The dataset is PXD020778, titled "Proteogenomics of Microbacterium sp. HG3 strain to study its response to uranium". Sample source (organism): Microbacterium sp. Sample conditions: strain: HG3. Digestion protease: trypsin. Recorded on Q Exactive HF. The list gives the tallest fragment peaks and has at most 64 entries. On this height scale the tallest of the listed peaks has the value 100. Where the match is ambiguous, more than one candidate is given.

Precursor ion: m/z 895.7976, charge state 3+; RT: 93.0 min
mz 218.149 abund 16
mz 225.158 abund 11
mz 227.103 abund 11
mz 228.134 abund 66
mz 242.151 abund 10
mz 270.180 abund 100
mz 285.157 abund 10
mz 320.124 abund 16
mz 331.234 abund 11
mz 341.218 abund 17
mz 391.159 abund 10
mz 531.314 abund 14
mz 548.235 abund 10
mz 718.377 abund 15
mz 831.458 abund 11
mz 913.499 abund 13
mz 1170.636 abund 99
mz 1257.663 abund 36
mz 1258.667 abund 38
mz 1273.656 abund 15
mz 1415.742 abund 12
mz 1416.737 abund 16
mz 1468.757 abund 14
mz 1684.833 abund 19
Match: GVLAGFDVEITDAAEGARPGLDAEIAK
Est. probability: 90%
Molecular formula: C117H189N31O41
Calculated mass: 2684.3657 Da
Intensity explained: 41%
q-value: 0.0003
Measured neutral mass: 2684.371 Da
Stretches of unproven order: G1-L3, G5-I10, T11-D12, A13-R18, P19-D22, A23-E24, A26-K27
Ions assigned:
ion	m/z
b3	270.18
y17	1684.83
b4	341.22
y2	218.15
GFD internal	320.12
y5	531.31
y15	1468.76
y9	913.50
y3	331.23
AGFD internal	391.16
LAG internal	242.15